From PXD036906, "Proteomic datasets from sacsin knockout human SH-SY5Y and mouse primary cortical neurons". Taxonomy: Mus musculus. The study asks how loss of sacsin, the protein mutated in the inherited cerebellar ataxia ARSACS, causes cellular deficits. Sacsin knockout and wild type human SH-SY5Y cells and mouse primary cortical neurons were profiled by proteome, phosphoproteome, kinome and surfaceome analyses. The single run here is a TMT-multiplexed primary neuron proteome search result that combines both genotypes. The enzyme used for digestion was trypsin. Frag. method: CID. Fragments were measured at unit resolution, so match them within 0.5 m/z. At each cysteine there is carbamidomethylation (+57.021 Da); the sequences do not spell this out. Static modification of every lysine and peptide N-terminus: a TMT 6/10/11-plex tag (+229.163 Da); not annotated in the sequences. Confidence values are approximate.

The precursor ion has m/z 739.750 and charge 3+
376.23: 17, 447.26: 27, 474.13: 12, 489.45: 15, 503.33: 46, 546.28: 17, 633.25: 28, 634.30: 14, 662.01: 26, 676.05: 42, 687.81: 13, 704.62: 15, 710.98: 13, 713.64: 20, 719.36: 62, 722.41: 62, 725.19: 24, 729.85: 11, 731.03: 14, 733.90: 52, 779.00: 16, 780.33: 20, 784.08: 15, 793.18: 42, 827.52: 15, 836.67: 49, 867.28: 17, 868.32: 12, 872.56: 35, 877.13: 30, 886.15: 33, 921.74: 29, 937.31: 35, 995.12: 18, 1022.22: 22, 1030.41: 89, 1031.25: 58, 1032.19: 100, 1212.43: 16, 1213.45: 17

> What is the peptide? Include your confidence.
DESSKPTFSFSVAK
Match confidence: 99%

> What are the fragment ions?
mz,ion
376.23,y1
447.26,y2
546.28,y3
633.25,y4
780.33,y5
867.28,y6
1212.43,y9
872.56,y12^2
937.31,y13^2
474.13,b2
503.33,b5^2
676.05,b8^2
719.36,b9^2
793.18,b10^2
836.67,b11^2
886.15,b12^2
921.74,b13^2
784.08,b10-H2O^2
827.52,b11-H2O^2
733.90,precursor-H2O^3
634.30,y4 isotope
868.32,y6 isotope

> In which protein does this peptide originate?
Nuclear pore complex protein Nup153 (Nup153, E9Q3G8), residues 1132 to 1145.

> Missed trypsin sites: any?
Zero missed sites.